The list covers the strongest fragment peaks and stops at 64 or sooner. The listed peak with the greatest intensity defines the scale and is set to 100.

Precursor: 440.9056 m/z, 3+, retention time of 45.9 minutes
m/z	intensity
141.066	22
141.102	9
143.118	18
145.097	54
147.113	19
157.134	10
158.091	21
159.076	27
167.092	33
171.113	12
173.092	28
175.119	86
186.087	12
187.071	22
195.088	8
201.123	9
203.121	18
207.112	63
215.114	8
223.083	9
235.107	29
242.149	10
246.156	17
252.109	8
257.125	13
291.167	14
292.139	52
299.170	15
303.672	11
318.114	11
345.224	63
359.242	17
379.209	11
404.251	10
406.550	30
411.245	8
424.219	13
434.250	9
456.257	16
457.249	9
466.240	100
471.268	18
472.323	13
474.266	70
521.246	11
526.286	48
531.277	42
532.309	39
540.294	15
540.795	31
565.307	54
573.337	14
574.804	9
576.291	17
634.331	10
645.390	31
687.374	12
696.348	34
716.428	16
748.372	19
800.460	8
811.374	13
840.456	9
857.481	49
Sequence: ATPH[Carbamidomethyl]GINVEGLR
Confidence in the match: high
Molecular formula: C56H93N19O18
Calculated monoisotopic mass: 1319.6946 Da
Share of listed intensity explained: 36%
Cleavages seen: 9 of 11
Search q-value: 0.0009
Neutral mass: 1319.695 Da
Order not shown by the fragments: A1-T2, G10-L11
Peak assignments: 145.097: a2, 158.091: y1-NH3, 173.092: b2, 175.119: y1, 242.149: a3, 345.224: y3, 424.219: b8 2+, 456.257: y4-H2O, 474.266: y4, 521.246: b5, 526.286: y9 2+, 573.337: y5, 576.291: PH[Carbamidomethyl]GIN internal, 634.331: b6, 687.374: y6, 748.372: b7, 800.460: y7, 840.456: y8-NH3, 857.481: y8

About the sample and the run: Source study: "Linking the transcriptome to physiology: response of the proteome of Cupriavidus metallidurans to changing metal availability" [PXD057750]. The sample under study is from Cupriavidus metallidurans CH34. Sample conditions: medium: Tris-buffered mineral salt medium with sodium gluconate. Digestion protease: trypsin. The measurements used Orbitrap Exploris 480 as the mass spectrometer and HCD for fragmentation.